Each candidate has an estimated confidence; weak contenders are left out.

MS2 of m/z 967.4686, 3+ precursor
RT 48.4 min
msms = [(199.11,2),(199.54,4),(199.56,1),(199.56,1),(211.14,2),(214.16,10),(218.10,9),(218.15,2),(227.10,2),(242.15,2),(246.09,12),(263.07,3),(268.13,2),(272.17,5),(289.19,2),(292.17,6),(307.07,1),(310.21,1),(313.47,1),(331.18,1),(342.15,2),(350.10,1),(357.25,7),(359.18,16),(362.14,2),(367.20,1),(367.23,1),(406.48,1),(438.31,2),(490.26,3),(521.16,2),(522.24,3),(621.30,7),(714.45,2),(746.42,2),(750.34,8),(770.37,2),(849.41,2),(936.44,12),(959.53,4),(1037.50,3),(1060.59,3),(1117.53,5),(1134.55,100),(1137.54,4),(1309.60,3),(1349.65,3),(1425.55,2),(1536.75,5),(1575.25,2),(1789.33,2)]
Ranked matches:
  NMIYKPIVTSNGSM[+15.9949]DVPTSVEMNSAAK - 0.99
Precursor error: +2.6 ppm; Intensity explained: 75%; Bond coverage: 14 of 26; Neutral mass: 2899.384 Da; Residues the ladder does not order: N1-M2, K5-V8, S10-V16, N23-S24, A26-K27
Peak assignments: 218.15: y2 | 289.19: y3 | 490.26: y5 | 621.30: y6 | 750.34: y7 | 849.41: y8 | 936.44: y9 | 1037.50: y10 | 1134.55: y11 | 246.09: b2 | 359.18: b3 | 522.24: b4 | 959.53: b8 | 1060.59: b9 | 1117.53: y11-NH3 | 342.15: b3-NH3 | 218.10: a2 | 331.18: a3 | 199.11: PT internal | 211.14: PI internal | 263.07: M[+15.9949]D internal | 292.17: YK internal | 310.21: PIV internal | 350.10: SM[+15.9949]D internal | 362.14: M[+15.9949]DV internal | 438.31: KPIV internal

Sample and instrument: Sample source (organism): Schistosoma mansoni. Sample conditions: material: esophageal fragment; time: adult, 45 days after mouse infection. The digest was prepared with trypsin.